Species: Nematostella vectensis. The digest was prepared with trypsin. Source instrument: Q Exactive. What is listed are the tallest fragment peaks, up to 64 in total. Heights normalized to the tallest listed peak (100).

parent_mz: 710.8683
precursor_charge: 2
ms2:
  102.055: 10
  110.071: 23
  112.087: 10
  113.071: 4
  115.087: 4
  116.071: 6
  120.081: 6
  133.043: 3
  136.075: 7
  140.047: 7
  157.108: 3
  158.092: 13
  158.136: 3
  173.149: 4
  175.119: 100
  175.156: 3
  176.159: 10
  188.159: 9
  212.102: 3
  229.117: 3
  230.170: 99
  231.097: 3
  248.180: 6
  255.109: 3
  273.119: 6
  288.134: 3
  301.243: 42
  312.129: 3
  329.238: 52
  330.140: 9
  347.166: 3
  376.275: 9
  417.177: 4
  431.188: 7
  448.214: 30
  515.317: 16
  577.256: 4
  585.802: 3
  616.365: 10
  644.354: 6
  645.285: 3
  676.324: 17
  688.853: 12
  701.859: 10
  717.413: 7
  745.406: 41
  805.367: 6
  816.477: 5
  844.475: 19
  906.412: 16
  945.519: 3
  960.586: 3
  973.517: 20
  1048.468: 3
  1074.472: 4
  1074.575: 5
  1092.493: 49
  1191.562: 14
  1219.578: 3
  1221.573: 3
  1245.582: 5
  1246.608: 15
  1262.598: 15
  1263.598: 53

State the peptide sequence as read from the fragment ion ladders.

The precursor appears at m/z 710.8683 with charge 2+; its neutral mass is 1419.722 Da.

Beginning at water plus a proton (19.018), read the y ions from the C-terminus:
y1 175.119: +156.101 = R
y3 347.166: +172.047 = a gap consistent with D + G
y4 448.214: +101.048 = T
y5 577.256: +129.042 = E
y6 676.324: +99.068 = V
y7 805.367: +129.043 = E
y8 906.412: +101.045 = T
y9 1092.493: +186.081 = W
From the last y ion up to MH+: 328.24 = V with the terminal +229.16

b ladder from the N-terminus, baseline proton = 1.007:
b1 329.238: +328.231 = V with the terminal +229.16
b2 515.317: +186.079 = W
b3 616.365: +101.048 = T
b4 745.406: +129.041 = E
b5 844.475: +99.069 = V
b6 973.517: +129.042 = E
b 1246.608: +273.091 = a gap, left open
Going from the last b ion to the whole peptide (MH+ minus water): 156.11 = R

From these steps alone: (tmt)-VWTEVET[172.047]R.

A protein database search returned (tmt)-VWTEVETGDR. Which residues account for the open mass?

The gap of 172.047 is GD, calculated 172.048.
The whole peptide comes to 1419.720 Da, against 1419.722 measured.

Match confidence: confident
Interpreted peaks: 175.119 [y1] | 347.166 [y3] | 448.214 [y4] | 577.256 [y5] | 676.324 [y6] | 805.367 [y7] | 906.412 [y8] | 1092.493 [y9] | 329.238 [b1] | 515.317 [b2] | 616.365 [b3] | 745.406 [b4] | 844.475 [b5] | 973.517 [b6] | 1246.608 [b9] | 157.108 [y1-H2O] | 158.092 [y1-NH3] | 273.119 [y2-NH3] | 330.140 [y3-NH3] | 431.188 [y4-NH3] | 301.243 [a1] | 717.413 [a4] | 816.477 [a5] | 945.519 [a6] | 701.859 [precursor-H2O^2] | 229.117 [internal EV] | 231.097 [internal TE] | 288.134 [internal WT] | 417.177 [internal WTE] | 102.055 [Imm-E] | 112.087 [Imm-R-NH3] | 230.170 [cleaved tag]